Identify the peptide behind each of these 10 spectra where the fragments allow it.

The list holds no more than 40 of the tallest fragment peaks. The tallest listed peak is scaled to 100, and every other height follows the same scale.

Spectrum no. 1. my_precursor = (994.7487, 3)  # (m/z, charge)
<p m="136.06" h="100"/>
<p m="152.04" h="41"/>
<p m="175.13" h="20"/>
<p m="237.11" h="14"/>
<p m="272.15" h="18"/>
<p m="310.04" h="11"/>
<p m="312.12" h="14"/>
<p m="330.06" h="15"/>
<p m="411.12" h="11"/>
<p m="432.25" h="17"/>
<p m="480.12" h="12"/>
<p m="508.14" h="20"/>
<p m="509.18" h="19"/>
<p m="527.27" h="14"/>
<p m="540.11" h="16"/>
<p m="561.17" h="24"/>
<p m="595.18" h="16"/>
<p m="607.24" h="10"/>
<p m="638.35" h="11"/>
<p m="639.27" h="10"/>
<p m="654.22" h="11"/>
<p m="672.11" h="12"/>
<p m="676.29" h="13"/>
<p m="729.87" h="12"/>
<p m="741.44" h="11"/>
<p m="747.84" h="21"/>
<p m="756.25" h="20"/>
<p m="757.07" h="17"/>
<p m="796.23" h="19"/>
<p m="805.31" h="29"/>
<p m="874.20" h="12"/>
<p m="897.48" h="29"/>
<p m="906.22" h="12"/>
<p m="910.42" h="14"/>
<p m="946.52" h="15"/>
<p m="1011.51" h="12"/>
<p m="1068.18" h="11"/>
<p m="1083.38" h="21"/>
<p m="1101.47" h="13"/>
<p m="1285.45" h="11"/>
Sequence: none found

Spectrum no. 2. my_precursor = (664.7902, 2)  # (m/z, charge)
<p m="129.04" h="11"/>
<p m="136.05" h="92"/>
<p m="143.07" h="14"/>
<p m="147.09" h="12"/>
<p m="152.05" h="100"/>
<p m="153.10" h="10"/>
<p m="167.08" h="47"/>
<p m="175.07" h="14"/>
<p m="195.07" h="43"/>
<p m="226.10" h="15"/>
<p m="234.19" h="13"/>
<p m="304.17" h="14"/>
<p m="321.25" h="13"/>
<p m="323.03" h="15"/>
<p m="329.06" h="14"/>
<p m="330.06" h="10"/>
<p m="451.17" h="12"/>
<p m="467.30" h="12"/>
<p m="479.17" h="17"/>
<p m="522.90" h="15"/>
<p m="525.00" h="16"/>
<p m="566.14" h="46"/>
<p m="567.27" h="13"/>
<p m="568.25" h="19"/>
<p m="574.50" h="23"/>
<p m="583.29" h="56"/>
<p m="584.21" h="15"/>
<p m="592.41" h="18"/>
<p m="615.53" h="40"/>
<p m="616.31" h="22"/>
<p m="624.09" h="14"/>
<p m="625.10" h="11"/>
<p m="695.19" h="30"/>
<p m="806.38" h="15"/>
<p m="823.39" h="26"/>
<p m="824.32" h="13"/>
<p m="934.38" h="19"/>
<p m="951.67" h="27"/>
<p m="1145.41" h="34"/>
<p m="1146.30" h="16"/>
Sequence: LS[Phospho]PQQESSASSK, probability 0.99
Ions assigned: [(129.04, "y1-H2O"), (147.09, "y1"), (234.19, "y2"), (304.17, "y3-NH3"), (321.25, "y3"), (467.30, "y9-H2O^2"), (479.17, "y5"), (525.00, "y10^2"), (566.14, "y6"), (567.27, "y6 isotope"), (615.53, "parent-H3PO4^2"), (695.19, "y7"), (806.38, "y8-NH3"), (823.39, "y8"), (824.32, "y8 isotope"), (934.38, "y9-NH3")]

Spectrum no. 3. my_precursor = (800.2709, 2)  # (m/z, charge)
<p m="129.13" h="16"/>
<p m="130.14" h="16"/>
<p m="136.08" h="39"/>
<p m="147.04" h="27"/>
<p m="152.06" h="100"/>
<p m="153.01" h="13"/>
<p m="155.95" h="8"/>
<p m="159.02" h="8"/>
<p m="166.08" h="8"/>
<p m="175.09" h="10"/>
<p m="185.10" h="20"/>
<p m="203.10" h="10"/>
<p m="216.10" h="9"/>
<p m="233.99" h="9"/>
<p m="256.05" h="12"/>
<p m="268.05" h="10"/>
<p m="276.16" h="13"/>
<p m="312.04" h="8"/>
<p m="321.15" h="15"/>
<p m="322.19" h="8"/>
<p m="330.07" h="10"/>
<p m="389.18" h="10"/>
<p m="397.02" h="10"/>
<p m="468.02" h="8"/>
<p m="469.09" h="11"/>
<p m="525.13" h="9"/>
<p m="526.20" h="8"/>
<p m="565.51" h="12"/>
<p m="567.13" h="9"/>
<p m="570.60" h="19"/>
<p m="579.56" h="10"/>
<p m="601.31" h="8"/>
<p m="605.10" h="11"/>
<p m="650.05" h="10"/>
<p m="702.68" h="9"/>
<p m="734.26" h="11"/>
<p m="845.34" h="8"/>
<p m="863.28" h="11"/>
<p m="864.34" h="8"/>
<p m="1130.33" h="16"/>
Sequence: DS[Phospho]AS[Phospho]SEEETDLEK, probability 0.35; or DS[Phospho]ASS[Phospho]EEETDLEK, probability 0.30; or DSAS[Phospho]S[Phospho]EEETDLEK, probability 0.25
The peaks do not settle the modification site.
Ions assigned for the leading candidate: [(147.04, "y1"), (185.10, "b2-H3PO4"), (256.05, "b3-H3PO4"), (276.16, "y2"), (389.18, "y3"), (605.10, "y5"), (734.26, "y6"), (845.34, "y7-H2O"), (863.28, "y7")]

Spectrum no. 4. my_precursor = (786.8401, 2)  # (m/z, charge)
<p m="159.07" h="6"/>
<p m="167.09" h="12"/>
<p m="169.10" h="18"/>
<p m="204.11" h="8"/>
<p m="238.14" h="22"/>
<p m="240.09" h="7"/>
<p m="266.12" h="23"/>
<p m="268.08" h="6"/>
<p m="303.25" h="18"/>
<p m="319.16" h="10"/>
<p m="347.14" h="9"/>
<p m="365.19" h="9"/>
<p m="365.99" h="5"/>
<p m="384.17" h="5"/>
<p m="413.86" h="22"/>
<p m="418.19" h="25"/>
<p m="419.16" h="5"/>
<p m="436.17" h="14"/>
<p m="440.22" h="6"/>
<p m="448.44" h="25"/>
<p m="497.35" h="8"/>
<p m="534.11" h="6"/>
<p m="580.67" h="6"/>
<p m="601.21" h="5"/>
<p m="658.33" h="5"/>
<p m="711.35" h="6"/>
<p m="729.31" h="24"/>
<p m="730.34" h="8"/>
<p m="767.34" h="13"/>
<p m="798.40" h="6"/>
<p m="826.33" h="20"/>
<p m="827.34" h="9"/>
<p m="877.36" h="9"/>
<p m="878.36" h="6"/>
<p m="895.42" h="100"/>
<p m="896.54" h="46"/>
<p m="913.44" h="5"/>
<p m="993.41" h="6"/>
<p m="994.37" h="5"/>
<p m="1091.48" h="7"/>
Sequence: ESS[Phospho]PVPS[Phospho]PTLDRK, probability 0.65; or ES[Phospho]SPVPS[Phospho]PTLDRK, probability 0.30
The peaks do not settle the modification site.
Ions assigned for the leading candidate: [(303.25, "y2"), (365.19, "y6^2"), (384.17, "b3"), (418.19, "y3"), (419.16, "y3 isotope"), (448.44, "y8-H3PO4^2"), (497.35, "y8^2"), (711.35, "y6-H2O"), (729.31, "y6"), (730.34, "y6 isotope"), (798.40, "y7-H3PO4"), (826.33, "b7-H2O"), (827.34, "b7-H2O isotope"), (895.42, "y8-H3PO4"), (913.44, "a8"), (993.41, "y8"), (1091.48, "y10-H3PO4")]

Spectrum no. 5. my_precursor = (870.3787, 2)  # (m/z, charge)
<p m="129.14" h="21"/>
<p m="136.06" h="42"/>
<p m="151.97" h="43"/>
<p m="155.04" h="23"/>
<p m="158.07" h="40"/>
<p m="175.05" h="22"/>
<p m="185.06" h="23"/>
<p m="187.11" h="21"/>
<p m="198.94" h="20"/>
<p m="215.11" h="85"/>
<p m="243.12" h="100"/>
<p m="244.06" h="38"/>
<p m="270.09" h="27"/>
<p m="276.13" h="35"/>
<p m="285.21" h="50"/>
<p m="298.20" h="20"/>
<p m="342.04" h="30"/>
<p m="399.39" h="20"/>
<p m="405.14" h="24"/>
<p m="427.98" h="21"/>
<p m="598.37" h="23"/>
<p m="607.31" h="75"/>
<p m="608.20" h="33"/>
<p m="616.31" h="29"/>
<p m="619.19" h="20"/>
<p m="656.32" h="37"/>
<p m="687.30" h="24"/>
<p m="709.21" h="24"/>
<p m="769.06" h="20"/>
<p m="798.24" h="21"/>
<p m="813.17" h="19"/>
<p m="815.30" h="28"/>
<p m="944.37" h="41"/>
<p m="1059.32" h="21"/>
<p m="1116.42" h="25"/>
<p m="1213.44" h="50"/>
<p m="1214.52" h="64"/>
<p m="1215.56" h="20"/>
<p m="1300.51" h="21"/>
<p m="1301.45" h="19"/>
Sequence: LEVSPGDEQS[Phospho]NVETR, probability 0.98
Ions assigned: [(158.07, "y1-NH3"), (175.05, "y1"), (215.11, "a2"), (243.12, "b2"), (276.13, "y2"), (342.04, "b3"), (405.14, "y3"), (607.31, "y11-H3PO4^2"), (656.32, "y11^2"), (687.30, "y6-H3PO4"), (815.30, "y7-H3PO4"), (944.37, "y8-H3PO4"), (1059.32, "y9-H3PO4"), (1116.42, "y10-H3PO4"), (1213.44, "y11-H3PO4"), (1214.52, "y10"), (1215.56, "y10 isotope"), (1300.51, "y12-H3PO4"), (1301.45, "y12-H3PO4 isotope")]

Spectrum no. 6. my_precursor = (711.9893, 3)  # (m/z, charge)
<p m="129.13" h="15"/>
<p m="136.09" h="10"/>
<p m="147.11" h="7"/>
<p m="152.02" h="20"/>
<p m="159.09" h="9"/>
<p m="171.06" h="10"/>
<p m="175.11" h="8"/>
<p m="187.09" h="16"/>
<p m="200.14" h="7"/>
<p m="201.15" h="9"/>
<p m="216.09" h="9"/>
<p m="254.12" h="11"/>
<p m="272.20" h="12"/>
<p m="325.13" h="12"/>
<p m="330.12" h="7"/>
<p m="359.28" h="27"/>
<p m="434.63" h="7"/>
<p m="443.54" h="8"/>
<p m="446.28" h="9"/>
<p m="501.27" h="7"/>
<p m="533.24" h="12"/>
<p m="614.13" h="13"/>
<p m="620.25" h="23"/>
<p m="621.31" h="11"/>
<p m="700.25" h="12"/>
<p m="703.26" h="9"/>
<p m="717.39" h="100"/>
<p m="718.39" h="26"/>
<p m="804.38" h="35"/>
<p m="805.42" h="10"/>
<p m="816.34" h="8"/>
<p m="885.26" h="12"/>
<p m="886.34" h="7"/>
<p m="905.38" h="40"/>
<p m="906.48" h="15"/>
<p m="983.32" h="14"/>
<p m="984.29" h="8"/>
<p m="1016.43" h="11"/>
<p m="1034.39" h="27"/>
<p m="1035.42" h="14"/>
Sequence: SKS[Phospho]DSDTLSVETSPSSVATR, probability 0.45; or SKSDS[Phospho]DTLSVETSPSSVATR, probability 0.30; or SKSDSDT[Phospho]LSVETSPSSVATR, probability 0.15
The peaks do not settle the modification site.
Ions assigned for the leading candidate: [(175.11, "y1"), (216.09, "b2"), (330.12, "y3-NH3"), (359.28, "y7^2"), (446.28, "y4"), (501.27, "b9^2"), (533.24, "y5"), (620.25, "y6"), (621.31, "y6 isotope"), (700.25, "b6 or b13-H2O^2"), (703.26, "b7-H3PO4"), (717.39, "y7"), (718.39, "y7 isotope"), (804.38, "y8"), (805.42, "y8 isotope"), (816.34, "b8-H3PO4"), (905.38, "y9"), (906.48, "y9 isotope"), (983.32, "b9-H2O"), (1016.43, "y10-H2O"), (1034.39, "y10"), (1035.42, "y10 isotope")]

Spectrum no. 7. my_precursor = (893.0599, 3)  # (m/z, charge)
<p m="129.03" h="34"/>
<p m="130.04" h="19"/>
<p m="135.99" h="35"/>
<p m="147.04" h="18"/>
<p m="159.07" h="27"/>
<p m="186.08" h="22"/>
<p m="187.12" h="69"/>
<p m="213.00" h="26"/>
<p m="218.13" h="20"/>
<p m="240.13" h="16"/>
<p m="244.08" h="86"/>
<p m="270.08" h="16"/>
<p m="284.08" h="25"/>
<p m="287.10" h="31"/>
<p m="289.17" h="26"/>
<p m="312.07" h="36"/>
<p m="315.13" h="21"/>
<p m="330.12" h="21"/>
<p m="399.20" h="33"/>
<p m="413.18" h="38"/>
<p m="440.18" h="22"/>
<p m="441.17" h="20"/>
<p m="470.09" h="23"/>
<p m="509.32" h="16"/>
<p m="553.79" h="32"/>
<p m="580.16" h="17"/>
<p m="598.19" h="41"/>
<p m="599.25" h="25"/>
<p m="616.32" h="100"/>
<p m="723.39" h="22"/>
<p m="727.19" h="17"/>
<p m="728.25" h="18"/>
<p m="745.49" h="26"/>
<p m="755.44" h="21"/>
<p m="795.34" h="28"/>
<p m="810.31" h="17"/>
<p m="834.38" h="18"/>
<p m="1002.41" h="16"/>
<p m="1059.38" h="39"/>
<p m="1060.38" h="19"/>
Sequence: GEGAPGEEGKPDVQS[Phospho]VGEQEPTEAAK selected as M+1, probability 0.98
Ions assigned: [(129.03, "y1-H2O"), (147.04, "y1"), (159.07, "a2"), (187.12, "b2"), (218.13, "y2"), (244.08, "b3"), (287.10, "a4"), (289.17, "y3"), (315.13, "b4"), (580.16, "b7-H2O or y11^2"), (598.19, "b7"), (616.32, "y6"), (727.19, "b8 or y13^2"), (728.25, "y7-NH3 or y14-H3PO4^2"), (745.49, "y7"), (834.38, "y15^2"), (1002.41, "y9"), (1059.38, "y10"), (1060.38, "y10 isotope")]

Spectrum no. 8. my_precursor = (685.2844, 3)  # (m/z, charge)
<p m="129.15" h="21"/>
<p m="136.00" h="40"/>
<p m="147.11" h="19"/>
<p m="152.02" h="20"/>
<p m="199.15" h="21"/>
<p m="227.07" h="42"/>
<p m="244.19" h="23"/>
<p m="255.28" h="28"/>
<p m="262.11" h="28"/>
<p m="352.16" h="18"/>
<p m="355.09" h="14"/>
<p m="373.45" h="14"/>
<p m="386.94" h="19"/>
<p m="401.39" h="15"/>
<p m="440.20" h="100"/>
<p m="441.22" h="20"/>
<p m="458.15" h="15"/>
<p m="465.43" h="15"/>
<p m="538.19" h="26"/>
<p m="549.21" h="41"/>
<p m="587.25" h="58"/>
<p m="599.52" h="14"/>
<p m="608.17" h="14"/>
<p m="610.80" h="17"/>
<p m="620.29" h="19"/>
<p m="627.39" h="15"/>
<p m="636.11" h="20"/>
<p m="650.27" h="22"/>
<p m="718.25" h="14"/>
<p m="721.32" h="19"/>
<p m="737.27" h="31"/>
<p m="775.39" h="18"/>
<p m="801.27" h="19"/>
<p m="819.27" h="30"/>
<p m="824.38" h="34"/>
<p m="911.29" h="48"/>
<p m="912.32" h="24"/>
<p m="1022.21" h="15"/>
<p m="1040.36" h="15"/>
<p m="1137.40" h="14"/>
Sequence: SRLT[Phospho]PTT[Phospho]PESSSTGTEDK, probability 0.60; or SRLT[Phospho]PT[Phospho]TPESSSTGTEDK, probability 0.15; or S[Phospho]RLTPTT[Phospho]PESSSTGTEDK, probability 0.10
The peaks do not settle the modification site.
Ions assigned for the leading candidate: [(129.15, "y1-H2O"), (147.11, "y1"), (227.07, "b2-NH3"), (244.19, "b2"), (262.11, "y2"), (440.20, "b4-H3PO4"), (441.22, "b4-H3PO4 isotope"), (538.19, "b4"), (549.21, "y5"), (650.27, "y6"), (718.25, "b6-H2O"), (737.27, "y7"), (819.27, "b7-H3PO4"), (824.38, "y8"), (911.29, "y9"), (912.32, "y9 isotope"), (1040.36, "y10"), (1137.40, "y11")]

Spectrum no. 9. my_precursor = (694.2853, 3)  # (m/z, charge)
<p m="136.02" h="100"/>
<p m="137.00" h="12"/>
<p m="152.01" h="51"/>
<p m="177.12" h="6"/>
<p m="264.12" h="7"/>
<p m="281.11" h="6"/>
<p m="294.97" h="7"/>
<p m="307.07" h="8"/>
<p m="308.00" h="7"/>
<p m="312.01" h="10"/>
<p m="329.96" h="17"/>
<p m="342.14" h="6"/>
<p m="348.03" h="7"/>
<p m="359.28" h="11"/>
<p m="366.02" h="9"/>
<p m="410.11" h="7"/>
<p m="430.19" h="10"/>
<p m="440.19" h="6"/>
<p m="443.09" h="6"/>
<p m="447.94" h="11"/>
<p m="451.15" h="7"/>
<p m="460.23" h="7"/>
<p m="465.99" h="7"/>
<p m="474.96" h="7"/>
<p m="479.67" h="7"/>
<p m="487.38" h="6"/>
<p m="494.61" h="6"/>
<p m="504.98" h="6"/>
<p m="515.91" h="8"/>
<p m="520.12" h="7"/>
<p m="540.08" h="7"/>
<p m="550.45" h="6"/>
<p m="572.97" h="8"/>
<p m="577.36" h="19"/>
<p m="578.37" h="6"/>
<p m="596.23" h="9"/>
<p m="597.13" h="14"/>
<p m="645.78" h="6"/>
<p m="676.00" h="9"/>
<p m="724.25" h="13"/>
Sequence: unknown

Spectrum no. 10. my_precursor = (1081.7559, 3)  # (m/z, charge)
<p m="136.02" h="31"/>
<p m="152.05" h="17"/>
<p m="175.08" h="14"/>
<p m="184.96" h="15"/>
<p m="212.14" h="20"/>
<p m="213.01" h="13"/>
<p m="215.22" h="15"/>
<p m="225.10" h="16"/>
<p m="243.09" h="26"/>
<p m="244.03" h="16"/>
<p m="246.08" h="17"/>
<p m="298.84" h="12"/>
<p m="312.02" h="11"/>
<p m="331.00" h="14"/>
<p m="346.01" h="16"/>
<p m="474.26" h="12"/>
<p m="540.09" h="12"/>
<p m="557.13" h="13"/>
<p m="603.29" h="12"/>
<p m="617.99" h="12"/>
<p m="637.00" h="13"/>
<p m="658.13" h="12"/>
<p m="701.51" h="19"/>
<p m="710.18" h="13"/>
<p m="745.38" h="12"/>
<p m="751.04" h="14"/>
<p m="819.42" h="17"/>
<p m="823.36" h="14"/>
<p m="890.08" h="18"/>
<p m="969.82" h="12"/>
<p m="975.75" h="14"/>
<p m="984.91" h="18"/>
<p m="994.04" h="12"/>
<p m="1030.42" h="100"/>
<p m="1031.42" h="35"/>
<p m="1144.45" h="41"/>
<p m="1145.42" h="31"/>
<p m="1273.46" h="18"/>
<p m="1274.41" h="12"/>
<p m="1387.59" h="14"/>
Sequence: unidentified

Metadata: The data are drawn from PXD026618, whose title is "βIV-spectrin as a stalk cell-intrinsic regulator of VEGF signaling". The sample analysed here came from Mus musculus. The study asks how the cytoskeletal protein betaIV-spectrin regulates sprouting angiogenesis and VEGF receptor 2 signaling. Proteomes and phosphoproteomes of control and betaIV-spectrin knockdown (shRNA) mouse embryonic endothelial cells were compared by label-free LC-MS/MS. MS used: Orbitrap Fusion Lumos. Low-resolution MS/MS; allow 0.5 m/z on fragment masses.